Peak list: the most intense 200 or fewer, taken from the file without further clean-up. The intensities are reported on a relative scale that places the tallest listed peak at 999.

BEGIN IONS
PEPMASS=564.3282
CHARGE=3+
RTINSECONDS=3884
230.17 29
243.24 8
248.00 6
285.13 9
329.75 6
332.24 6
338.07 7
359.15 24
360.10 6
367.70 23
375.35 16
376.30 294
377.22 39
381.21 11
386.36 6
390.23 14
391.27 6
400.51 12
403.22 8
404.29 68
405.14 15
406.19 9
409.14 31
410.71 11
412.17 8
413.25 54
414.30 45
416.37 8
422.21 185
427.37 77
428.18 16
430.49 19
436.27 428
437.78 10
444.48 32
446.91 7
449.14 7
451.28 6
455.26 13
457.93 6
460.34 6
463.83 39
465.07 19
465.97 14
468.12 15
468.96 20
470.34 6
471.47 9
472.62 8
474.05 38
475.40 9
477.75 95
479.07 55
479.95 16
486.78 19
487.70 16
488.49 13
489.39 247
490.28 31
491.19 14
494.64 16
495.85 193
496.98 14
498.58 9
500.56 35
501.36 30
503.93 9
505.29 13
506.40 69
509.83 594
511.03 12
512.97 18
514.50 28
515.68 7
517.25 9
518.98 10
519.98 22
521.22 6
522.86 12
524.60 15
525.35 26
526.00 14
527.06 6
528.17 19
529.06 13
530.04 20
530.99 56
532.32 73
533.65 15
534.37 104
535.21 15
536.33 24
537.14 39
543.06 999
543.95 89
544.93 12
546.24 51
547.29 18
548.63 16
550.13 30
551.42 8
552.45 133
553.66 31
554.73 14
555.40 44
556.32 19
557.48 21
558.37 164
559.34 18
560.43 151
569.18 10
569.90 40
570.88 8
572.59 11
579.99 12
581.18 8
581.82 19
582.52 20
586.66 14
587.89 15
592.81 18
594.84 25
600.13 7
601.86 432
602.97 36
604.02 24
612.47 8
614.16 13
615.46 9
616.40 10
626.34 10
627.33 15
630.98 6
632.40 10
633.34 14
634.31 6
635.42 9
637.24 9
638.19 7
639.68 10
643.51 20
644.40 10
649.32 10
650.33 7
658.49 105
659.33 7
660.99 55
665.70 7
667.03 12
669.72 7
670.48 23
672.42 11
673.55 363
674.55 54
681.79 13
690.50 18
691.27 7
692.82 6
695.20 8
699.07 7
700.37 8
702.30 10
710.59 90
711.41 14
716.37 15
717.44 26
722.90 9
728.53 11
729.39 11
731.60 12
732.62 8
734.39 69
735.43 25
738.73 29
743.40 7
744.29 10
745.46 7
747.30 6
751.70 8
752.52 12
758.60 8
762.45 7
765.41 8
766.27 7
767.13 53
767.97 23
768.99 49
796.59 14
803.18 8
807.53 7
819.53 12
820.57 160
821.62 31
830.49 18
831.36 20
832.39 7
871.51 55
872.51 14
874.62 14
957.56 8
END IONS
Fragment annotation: 376.30 y1, 489.39 y2, 560.43 y3, 673.55 y4, 820.57 y5, 530.04 y7(2+), 734.39 b4, 871.51 b5, 436.27 b5(2+), 509.83 b6(2+), 601.86 b8(2+), 658.49 b9(2+), 558.37 p-H2O(3+), 377.22 y1 isotope, 490.28 y2 isotope, 674.55 y4 isotope, 735.43 b4 isotope, 821.62 y5 isotope, 872.51 b5 isotope
Top hit: [TMT6plex]-QM[Oxidation]QTHFLALK[TMT6plex]
How sure: 99%
Competing matches: none close
PTMs: a TMT 6/10/11-plex tag on the N-terminus, oxidation on M2 and a TMT 6/10/11-plex tag on K10
Formula: C71[13C]8H129N17[15N]2O19S
Error: -0.8 ppm
Cleavages seen: 7 of 9
Taxon: Homo sapiens
Observed mass: 1689.963 Da

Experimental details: The sample originates from Homo sapiens. Recorded for this sample: fraction: 17. Digestion was done with trypsin. The peptide ions were fragmented by CID; the mass spectrometer was Orbitrap Fusion Lumos. Expect fragment mass errors of up to 0.5 m/z.